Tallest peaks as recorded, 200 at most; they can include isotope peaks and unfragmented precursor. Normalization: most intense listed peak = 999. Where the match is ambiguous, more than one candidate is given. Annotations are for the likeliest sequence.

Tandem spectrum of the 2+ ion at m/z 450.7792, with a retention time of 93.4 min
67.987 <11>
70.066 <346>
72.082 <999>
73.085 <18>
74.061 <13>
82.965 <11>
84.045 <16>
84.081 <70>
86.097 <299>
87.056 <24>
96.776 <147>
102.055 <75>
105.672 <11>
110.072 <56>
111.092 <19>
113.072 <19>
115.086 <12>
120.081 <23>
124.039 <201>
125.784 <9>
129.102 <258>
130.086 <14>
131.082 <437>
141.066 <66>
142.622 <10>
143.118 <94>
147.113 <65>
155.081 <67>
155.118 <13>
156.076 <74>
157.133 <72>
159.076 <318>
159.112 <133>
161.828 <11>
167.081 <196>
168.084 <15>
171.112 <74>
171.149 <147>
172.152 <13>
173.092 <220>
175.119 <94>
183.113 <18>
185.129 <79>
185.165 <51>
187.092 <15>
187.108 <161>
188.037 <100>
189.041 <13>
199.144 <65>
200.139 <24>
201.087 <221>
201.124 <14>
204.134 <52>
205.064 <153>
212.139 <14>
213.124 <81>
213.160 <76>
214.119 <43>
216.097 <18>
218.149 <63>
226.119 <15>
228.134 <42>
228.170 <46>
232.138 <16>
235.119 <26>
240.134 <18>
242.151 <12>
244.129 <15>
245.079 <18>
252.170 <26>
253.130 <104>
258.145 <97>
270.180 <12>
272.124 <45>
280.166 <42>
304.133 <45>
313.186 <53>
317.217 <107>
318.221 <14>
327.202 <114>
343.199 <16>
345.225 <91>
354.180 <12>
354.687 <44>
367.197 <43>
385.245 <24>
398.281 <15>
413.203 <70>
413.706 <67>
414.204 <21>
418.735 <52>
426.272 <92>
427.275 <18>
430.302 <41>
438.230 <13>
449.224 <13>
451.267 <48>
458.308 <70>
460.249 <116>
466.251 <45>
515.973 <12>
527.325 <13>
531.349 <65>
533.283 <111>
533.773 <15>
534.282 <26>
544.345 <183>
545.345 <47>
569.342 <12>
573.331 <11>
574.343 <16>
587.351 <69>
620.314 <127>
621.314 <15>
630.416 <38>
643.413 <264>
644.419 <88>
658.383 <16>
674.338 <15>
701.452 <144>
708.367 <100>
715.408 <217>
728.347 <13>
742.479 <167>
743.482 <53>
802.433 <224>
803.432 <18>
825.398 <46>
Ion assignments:
mz,ion
147.113,y1 +K
218.149,y2 +A
317.217,y3 +V
430.302,y4 +L
544.345,y5 +N
643.413,y6 +V
742.479,y7 +V
159.076,b2 +SA
258.145,b3 +V
129.102,y1-H2O
130.086,y1-NH3
200.139,y2-H2O
201.124,y2-NH3
141.066,b2-H2O
240.134,b3-H2O
131.082,a2
270.180,int(AVV)
313.186,int(VVN)
327.202,int(VNL)
426.272,int(VVNL)
72.082,immonium V
84.081,immonium K-NH3
86.097,immonium L/I
87.056,immonium N
73.085,immonium V 13C
318.221,y3 13C
427.275,int(VVNL) 13C
545.345,y5 13C
644.419,y6 13C
743.482,y7 13C
Proposed sequence: SAVVNLVAK (near certain)
Monoisotopic mass: 899.5440 Da
Error: -0.2 ppm
Cleavages seen: 7 of 8

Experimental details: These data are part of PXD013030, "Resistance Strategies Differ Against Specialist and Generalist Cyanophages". Conditions of this sample: organism: Synechococcus; treatment: cyanophage infection. The enzyme used for digestion was trypsin. Tandem mass spectra were obtained on Q Exactive by means of HCD fragmentation.